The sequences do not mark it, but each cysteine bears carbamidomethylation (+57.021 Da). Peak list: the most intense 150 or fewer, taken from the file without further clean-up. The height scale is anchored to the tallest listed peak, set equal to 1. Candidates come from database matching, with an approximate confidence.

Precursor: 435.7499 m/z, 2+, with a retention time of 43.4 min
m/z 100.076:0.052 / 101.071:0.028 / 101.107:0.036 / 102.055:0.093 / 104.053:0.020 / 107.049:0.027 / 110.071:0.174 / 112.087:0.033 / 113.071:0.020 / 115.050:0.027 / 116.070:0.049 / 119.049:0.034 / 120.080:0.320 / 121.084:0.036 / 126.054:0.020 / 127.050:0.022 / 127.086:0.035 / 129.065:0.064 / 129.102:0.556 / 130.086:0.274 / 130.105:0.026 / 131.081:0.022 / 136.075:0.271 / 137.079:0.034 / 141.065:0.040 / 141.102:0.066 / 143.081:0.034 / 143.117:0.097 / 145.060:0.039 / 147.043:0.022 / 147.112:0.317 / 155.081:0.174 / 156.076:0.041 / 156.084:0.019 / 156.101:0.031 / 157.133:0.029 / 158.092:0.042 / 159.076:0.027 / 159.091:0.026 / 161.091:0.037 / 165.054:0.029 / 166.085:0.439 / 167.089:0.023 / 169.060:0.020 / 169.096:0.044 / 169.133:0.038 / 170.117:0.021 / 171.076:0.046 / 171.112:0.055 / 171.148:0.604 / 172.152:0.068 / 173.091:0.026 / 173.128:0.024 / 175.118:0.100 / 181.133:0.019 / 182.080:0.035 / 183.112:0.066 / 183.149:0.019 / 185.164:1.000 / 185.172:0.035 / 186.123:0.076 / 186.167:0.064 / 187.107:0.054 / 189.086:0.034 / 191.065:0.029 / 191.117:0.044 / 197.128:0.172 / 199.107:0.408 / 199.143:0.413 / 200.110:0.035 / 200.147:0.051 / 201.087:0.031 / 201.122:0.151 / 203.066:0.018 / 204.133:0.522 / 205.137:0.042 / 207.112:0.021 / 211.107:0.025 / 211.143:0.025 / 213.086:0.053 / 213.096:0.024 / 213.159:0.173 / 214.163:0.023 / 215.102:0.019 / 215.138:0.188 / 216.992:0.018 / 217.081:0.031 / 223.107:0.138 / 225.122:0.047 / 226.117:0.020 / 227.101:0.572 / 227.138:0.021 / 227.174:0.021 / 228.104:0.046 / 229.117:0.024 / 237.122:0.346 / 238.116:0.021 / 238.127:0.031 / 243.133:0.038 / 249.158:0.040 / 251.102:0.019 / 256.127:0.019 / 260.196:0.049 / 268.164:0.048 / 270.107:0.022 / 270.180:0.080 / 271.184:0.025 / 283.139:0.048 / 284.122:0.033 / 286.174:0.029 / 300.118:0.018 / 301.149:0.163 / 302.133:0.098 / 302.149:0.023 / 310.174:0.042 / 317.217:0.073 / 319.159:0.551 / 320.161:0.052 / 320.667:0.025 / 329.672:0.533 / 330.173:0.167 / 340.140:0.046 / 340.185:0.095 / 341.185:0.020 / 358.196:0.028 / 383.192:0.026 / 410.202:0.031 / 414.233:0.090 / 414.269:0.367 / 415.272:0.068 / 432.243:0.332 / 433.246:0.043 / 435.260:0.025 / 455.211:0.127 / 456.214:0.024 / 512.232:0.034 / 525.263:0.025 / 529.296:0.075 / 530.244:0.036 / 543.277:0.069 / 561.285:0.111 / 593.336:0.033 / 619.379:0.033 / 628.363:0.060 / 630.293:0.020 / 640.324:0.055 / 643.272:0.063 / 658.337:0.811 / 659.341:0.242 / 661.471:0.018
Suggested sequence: ELVDPGLK (confidence 0.90)
Modifications: none; Molecular formula: C39H67N9O13; Calculated monoisotopic mass: 869.4858 Da; Error: -0.7 ppm; Matched intensity: 15%; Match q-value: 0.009; Protein match: Hexokinase (Bm4678, A0A0K0JFP3); Measured neutral mass: 869.485 Da; Residues the ladder does not order: E1-L2
Interpreted peaks: K immonium 101.107; a1 102.055; y1-H2O 129.102; y1-NH3 130.086; y1-H2O 13C 130.105; y1 147.112; a2 215.138; b2-H2O 225.122; b2 243.133; y2 260.196; y3 317.217; y4 414.269; y4 13C 415.272; y5 529.296; y6 628.363

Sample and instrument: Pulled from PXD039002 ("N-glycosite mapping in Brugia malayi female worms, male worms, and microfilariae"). The sample originates from Brugia malayi. The sample: material: microfilariae; time: microfilariae; treatment: PNGase F deglycosylation in 18O water; extract: total tryptic peptides (no enrichment). Enzyme used for proteolysis: trypsin. Setup: Q Exactive, HCD.